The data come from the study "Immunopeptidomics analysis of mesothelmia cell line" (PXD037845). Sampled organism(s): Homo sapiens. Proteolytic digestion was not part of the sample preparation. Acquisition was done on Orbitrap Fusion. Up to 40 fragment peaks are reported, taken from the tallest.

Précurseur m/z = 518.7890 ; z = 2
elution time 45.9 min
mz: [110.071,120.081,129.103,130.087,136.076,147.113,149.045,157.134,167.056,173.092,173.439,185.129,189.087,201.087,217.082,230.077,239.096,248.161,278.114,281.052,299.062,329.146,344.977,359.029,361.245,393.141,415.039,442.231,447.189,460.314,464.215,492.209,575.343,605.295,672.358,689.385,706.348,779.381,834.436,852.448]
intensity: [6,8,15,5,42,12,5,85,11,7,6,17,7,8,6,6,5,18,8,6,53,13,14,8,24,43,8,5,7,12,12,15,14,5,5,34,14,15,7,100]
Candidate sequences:
#1 AIYNDVLTK | 99%
PTMs: none
Chemical formula: C47H77N11O15
Calculated monoisotopic mass: 1035.5601 Da
Error: +3.3 ppm
Cleavages seen: 7 of 8
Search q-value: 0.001
Species: Homo sapiens
Neutral mass: 1035.563 Da
Order taken from the database: A1-I2
Explained peaks:
mz,ion
129.103,y1-H2O
130.087,y1-NH3
136.076,immonium Y
147.113,y1
157.134,a2
185.129,b2
230.077,int ND
248.161,y2
278.114,int YN
329.146,int NDV
361.245,y3
393.141,int YND
442.231,int NDVL
460.314,y4
492.209,int YNDV
575.343,y5
672.358,y6-NH3
689.385,y6
834.436,y7-H2O
852.448,y7